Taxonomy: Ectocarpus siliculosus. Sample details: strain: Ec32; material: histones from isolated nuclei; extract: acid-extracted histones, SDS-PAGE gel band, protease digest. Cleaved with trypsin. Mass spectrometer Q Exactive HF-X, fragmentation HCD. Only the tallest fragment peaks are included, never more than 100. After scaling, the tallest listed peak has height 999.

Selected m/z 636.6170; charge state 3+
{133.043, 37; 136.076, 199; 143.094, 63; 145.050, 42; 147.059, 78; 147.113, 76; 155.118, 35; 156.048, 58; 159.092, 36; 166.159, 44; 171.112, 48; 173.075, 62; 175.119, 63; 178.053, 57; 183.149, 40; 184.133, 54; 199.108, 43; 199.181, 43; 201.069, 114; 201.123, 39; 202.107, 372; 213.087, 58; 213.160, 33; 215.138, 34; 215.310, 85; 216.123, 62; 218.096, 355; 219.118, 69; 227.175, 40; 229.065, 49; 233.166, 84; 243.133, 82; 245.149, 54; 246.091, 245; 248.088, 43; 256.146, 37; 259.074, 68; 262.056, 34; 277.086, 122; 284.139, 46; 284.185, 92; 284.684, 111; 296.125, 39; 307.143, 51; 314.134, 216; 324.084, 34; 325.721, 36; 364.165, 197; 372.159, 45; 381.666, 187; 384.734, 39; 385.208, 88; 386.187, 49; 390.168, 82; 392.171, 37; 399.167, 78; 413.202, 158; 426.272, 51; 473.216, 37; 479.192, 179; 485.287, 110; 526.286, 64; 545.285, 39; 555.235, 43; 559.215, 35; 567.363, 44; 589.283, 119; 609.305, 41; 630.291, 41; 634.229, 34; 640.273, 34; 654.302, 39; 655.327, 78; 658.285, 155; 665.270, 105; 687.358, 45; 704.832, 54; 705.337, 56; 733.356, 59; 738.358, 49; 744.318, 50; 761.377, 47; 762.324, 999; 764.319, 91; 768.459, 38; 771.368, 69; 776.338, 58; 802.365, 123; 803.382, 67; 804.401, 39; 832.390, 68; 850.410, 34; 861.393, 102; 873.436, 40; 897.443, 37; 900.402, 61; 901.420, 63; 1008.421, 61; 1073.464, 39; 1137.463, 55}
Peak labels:
- y1 +K, 147.113
- y2 +C[Carbamidomethyl], 307.143
- y3 +G, 364.165
- y4 +D, 479.192
- y5 +W, 665.270
- y6 +P, 762.324
- y6 2+, 381.666
- y7 +V, 861.393
- y8 +M[Oxidation], 1008.421
- y9 +E, 1137.463
- b2 +AC[Propionamide], 246.091
- b5 +PTD, 559.215
- b6 +V, 658.285
- b7 +L, 771.368
- b8 +E, 900.402
- y6-H2O, 744.318
- y9-CH4SO, 1073.464
- b6-H2O, 640.273
- a2, 218.096
- a6, 630.291
- int PTD-H2O, 296.125
- int PTD, 314.134
- int LEM[Oxidation]-H2O, 372.159
- int LEM[Oxidation], 390.168
- int PWD, 399.167
- int PTDV, 413.202
- int PTDVL, 526.286
- int PTDVLE, 655.327
- Imm-C(cam), 133.043
- Imm-W, 159.092
Proposed peptide: AC[Propionamide]PTDVLEM[Oxidation]VPWDGC[Carbamidomethyl]K 75% / something unlisted 25%
Precursor neutral mass: 1906.829 Da